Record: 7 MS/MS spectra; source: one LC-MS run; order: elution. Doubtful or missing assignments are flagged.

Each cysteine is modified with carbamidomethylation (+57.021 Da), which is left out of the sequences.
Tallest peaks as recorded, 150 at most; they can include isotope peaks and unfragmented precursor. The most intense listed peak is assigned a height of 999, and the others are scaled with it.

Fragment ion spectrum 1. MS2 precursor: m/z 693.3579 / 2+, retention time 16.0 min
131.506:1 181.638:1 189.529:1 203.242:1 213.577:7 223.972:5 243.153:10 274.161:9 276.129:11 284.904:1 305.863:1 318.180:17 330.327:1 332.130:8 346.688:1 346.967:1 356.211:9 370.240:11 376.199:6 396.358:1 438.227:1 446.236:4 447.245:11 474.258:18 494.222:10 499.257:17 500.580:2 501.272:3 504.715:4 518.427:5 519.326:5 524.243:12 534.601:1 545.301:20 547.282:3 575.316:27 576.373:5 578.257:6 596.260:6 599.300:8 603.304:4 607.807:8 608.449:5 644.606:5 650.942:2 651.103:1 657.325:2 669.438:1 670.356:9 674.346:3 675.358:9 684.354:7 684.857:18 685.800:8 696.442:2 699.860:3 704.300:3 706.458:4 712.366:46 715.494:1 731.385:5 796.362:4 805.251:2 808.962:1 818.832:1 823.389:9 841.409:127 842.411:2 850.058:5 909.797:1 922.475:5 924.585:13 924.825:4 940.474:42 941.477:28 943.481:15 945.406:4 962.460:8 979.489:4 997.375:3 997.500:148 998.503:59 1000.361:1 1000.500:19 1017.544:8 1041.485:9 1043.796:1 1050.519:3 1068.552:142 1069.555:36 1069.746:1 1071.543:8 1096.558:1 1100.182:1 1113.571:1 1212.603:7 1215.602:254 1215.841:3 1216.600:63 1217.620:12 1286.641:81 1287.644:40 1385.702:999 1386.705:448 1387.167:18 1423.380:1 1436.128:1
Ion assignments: [(474.258, "y4"), (575.316, "y5 +T"), (712.366, "y6 +H"), (841.409, "y7 +E"), (940.474, "y8 +V"), (997.500, "y9 +G"), (499.257, "y9^2"), (1068.552, "y10 +A"), (1215.602, "y11 +F"), (1286.641, "y12 +A"), (318.180, "b3 +VAF"), (446.236, "b5 +AG"), (545.301, "b6 +V"), (674.346, "b7 +E"), (1041.485, "b10 +HTE"), (823.389, "y7-18"), (922.475, "y8-18"), (979.489, "y9-18"), (1050.519, "y10-18"), (599.300, "y11-18^2"), (684.354, "precursor-18^2"), (684.857, "precursor-17^2"), (1385.702, "precursor"), (842.411, "y7 M+1"), (941.477, "y8 M+1"), (998.503, "y9 M+1"), (1069.555, "y10 M+1"), (1216.600, "y11 M+1"), (1287.644, "y12 M+1"), (1386.705, "precursor M+1")]
Interpretation: VAFAGVEHTEAVR - 99%

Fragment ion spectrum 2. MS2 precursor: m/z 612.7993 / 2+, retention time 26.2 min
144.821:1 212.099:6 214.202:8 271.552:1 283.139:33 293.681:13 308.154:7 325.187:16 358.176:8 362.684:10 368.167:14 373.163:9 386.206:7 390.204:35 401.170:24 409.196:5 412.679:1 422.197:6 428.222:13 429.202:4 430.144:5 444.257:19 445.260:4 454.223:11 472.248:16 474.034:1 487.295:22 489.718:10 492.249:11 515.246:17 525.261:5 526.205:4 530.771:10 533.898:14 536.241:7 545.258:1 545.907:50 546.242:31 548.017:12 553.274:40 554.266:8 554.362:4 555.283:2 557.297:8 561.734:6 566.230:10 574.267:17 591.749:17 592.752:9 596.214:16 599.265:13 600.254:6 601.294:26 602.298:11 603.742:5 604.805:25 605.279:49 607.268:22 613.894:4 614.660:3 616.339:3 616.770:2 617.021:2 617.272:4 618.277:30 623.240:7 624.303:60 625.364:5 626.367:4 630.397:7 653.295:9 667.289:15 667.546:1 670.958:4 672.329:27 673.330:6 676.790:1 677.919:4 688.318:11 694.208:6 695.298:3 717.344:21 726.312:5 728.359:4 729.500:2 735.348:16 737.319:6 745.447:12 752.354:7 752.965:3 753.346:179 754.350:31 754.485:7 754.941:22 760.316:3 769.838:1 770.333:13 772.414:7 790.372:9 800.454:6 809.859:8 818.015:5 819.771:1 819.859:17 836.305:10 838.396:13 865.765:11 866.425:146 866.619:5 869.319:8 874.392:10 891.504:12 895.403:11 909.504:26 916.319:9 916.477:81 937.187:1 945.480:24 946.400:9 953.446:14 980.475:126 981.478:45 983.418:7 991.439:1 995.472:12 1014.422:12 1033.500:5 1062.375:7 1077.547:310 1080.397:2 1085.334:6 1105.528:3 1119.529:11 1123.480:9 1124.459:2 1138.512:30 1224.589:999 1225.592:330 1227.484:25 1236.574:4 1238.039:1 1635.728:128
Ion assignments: [(390.204, "y4"), (553.274, "y5 +Y"), (624.303, "y6 +A"), (753.346, "y7 +E"), (866.425, "y8 +I"), (980.475, "y9 +N"), (1077.547, "y10 +P"), (472.248, "b4"), (601.294, "b5 +E"), (672.329, "b6 +A"), (536.241, "y5-17"), (607.268, "y6-17"), (735.348, "y7-18"), (368.167, "y7-18^2"), (874.392, "b8-18"), (444.257, "a4"), (1224.589, "precursor"), (325.187, "internal PNI"), (454.223, "internal PNIE"), (525.261, "internal PNIEA"), (445.260, "a4 M+1"), (602.298, "b5 M+1"), (673.330, "b6 M+1"), (754.350, "y7 M+1"), (981.478, "y9 M+1"), (1225.592, "precursor M+1")]
Interpretation: FPNIEAYGASR - 99%

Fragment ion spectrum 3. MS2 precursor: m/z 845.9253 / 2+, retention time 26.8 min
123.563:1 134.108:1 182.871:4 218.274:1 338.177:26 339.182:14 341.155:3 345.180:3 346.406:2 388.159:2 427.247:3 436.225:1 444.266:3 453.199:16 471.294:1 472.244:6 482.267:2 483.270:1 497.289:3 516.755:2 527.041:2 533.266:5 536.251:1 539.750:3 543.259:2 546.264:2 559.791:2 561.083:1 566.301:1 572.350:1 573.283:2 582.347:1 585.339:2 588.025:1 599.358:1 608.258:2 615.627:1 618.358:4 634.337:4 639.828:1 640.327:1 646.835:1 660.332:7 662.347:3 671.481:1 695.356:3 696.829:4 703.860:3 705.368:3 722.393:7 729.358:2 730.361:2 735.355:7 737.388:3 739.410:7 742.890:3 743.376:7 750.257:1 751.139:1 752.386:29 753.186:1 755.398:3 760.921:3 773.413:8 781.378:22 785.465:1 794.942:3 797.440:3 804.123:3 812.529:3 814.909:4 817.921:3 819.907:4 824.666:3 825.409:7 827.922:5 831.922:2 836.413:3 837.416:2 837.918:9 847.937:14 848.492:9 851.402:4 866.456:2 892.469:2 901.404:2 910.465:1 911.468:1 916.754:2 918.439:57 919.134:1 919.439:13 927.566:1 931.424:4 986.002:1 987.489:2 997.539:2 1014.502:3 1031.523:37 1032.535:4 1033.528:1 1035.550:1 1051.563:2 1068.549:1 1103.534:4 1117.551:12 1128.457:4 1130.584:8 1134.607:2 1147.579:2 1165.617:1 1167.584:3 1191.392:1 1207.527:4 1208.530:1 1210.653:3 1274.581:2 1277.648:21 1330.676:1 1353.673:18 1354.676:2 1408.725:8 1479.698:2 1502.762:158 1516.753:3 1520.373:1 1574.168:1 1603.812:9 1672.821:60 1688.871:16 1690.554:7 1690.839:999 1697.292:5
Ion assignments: [(338.177, "y2 +YR"), (453.199, "y3 +D"), (781.378, "y6 +NTL"), (918.439, "y7 +H"), (1031.523, "y8 +I"), (1130.584, "y9 +V"), (1277.648, "y10 +F"), (1502.762, "y12 +PQ"), (1603.812, "y13 +T"), (660.332, "b6"), (773.413, "b7 +I"), (910.465, "b8 +H"), (1353.673, "b12"), (1516.753, "b13 +Y"), (901.404, "y7-17"), (1014.502, "y8-17"), (742.890, "y12-18^2"), (743.376, "y12-17^2"), (543.259, "b5-18"), (755.398, "b7-18"), (892.469, "b8-18"), (1690.839, "precursor"), (585.339, "internal PQFVI"), (722.393, "internal PQFVIH"), (911.468, "b8 M+1"), (919.439, "y7 M+1"), (1032.535, "y8 M+1"), (1354.676, "b12 M+1")]
Interpretation: STPQFVIHNTLDYR - 90%

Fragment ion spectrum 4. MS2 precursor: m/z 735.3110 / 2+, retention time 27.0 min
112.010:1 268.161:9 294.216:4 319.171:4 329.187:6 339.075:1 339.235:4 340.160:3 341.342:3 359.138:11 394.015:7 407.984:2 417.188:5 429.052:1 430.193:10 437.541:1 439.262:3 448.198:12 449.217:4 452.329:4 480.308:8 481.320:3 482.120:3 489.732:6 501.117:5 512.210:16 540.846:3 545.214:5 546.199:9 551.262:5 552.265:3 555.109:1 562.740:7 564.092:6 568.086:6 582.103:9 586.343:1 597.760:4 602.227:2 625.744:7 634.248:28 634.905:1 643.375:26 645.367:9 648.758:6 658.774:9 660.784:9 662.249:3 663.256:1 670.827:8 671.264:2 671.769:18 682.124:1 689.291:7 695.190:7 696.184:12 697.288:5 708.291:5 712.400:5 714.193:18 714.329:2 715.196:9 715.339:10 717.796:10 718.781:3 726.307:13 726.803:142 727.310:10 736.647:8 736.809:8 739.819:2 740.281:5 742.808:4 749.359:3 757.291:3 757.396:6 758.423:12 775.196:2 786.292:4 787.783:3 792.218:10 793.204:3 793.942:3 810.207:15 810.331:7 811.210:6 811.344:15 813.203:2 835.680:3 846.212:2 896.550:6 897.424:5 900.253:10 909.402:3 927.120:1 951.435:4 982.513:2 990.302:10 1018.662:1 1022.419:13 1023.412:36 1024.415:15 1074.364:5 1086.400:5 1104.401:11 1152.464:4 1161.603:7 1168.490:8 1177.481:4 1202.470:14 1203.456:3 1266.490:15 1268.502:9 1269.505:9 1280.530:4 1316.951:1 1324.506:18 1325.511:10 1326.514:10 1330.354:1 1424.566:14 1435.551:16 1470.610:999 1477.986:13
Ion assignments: [(448.198, "y4"), (990.302, "y8"), (1202.470, "y10 +VI"), (268.161, "b3 +GPL"), (643.375, "b6 +VIY"), (1022.419, "b9 +NPD(fe)"), (1266.490, "b11 +ED"), (430.193, "y4-18"), (695.190, "y6-18"), (810.207, "y7-17"), (726.307, "precursor-18^2"), (726.803, "precursor-17^2"), (727.310, "precursor-17^2 M+1"), (811.210, "y7-17 M+1")]
Interpretation: GPLVIYNPDEDGK + an iron(III) ion in place of three protons (+52.911 Da) (site open) - 40%; or other - 60%

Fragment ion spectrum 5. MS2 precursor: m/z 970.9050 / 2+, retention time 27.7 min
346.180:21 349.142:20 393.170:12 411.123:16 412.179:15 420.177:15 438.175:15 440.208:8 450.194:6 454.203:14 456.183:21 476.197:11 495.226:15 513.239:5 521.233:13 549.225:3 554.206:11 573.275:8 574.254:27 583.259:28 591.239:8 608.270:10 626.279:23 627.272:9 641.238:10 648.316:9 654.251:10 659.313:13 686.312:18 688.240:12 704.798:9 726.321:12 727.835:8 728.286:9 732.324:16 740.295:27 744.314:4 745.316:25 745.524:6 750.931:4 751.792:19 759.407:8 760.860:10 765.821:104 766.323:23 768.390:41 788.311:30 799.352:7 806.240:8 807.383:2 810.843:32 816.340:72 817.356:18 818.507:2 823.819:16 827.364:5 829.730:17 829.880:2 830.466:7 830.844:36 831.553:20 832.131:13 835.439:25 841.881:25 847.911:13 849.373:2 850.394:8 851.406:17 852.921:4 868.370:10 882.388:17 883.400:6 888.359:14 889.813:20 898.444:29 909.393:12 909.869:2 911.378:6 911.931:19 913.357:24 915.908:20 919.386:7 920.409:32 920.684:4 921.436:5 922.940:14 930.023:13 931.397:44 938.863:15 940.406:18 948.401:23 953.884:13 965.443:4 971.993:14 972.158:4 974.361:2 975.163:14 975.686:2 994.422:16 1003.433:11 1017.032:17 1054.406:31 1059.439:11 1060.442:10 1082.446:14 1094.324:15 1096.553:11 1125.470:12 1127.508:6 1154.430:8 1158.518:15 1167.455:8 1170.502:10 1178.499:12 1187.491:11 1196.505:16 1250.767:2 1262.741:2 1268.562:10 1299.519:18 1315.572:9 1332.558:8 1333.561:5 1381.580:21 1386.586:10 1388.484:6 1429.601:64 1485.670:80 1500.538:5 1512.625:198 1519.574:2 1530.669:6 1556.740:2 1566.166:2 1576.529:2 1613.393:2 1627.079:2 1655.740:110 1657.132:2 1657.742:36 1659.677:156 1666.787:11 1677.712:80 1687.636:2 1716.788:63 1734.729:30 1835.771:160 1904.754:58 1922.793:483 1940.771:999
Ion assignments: [(626.279, "y6"), (882.388, "y8 +QQ"), (1125.470, "y10 +NE"), (1196.505, "y11 +A"), (1381.580, "y13 +NA"), (745.316, "b7"), (816.340, "b8 +A"), (1059.439, "b10 +NE"), (1187.491, "b11 +Q"), (1315.572, "b12 +Q"), (1429.601, "b13 +N"), (1530.669, "b14 +T"), (1677.712, "b15 +F"), (1734.729, "b16 +G"), (1835.771, "b17 +T"), (393.170, "y4-18"), (608.270, "y6-18"), (994.422, "y9-17"), (1178.499, "y11-18"), (728.286, "b7-17"), (913.357, "b9-17"), (1512.625, "b14-18"), (1659.677, "b15-18"), (1060.442, "b10 M+1")]
Interpretation: FPDAENAANEQQNTFGTS - 99%

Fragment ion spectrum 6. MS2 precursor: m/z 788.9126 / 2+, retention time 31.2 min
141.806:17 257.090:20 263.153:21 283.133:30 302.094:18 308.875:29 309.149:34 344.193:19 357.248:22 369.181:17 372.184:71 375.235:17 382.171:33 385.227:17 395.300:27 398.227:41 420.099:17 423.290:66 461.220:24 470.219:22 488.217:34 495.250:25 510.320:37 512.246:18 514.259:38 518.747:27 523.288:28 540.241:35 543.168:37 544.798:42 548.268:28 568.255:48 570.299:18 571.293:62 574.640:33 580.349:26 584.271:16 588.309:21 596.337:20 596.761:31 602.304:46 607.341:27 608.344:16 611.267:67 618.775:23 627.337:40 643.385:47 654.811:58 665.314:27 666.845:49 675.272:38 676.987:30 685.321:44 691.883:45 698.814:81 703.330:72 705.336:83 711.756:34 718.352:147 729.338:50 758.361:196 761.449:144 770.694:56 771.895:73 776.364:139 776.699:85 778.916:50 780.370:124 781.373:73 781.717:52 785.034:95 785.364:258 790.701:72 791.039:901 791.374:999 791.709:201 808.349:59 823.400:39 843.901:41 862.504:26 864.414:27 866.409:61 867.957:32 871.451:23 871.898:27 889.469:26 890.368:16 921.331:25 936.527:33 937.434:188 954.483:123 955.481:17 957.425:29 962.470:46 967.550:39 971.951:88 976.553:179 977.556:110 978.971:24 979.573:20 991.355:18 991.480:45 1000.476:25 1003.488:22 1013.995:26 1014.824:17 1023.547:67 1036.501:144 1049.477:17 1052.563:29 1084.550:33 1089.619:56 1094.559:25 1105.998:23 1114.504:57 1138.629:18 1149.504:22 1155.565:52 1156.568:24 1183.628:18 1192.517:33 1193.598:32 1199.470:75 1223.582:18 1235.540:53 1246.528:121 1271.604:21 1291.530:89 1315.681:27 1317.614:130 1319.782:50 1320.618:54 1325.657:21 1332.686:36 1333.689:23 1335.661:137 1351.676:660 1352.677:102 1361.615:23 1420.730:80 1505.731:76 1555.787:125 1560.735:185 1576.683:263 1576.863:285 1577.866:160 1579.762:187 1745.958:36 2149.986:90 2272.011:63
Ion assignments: [(375.235, "y3 +LSR"), (761.449, "y7"), (862.504, "y8 +T"), (976.553, "y9 +N"), (1089.619, "y10 +L"), (1332.686, "y12 +EN"), (666.845, "y12^2"), (488.217, "b4"), (1315.681, "b12"), (643.385, "y6-17"), (584.271, "b5-17"), (1000.476, "b9-18"), (977.556, "y9 M+1"), (1333.689, "y12 M+1")]
Interpretation: MIENLNTTTALLSR - 40%; or other - 60%

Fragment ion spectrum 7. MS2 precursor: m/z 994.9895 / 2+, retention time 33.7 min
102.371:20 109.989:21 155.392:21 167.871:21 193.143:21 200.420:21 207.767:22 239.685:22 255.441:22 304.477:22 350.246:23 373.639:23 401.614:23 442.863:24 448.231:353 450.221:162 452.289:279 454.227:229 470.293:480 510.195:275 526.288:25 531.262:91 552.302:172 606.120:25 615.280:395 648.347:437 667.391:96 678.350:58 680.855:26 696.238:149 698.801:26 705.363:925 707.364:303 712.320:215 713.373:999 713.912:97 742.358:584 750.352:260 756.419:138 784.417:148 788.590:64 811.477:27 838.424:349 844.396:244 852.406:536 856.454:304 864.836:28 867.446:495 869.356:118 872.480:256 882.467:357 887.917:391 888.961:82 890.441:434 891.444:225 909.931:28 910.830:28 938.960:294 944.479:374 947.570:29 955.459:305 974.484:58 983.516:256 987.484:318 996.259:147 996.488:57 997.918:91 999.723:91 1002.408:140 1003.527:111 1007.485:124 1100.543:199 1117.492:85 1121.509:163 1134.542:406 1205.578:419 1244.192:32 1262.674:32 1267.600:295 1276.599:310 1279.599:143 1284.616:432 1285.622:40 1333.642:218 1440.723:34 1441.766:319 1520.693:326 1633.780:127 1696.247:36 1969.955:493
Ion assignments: [(448.231, "y3 +CLR"), (648.347, "y5 +VT"), (705.363, "y6 +G"), (1134.542, "y9 +QDW"), (1205.578, "y10 +A"), (1276.599, "y11 +A"), (852.406, "y15^2"), (887.917, "y16^2 +A"), (470.293, "b5"), (713.373, "b7 +NE"), (784.417, "b8 +A"), (983.516, "b10 +AQ"), (1284.616, "b12 +DW"), (1440.723, "b14 +GV"), (531.262, "y4-18"), (1117.492, "y9-17"), (452.289, "b5-18"), (838.424, "b9-17"), (1267.600, "b12-17"), (756.419, "a8"), (1285.622, "b12 M+1")]
Interpretation: ITAAINEAAQDWGVTCLR - 99%

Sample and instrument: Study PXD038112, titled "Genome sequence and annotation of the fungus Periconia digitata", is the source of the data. Sampled organism(s): Periconia digitata. Recorded for this sample: strain: Y3 (CNCM I-4278); material: mycelium. The proteins were cleaved with trypsin. The mass spectrometer used for acquisition was timsTOF Pro.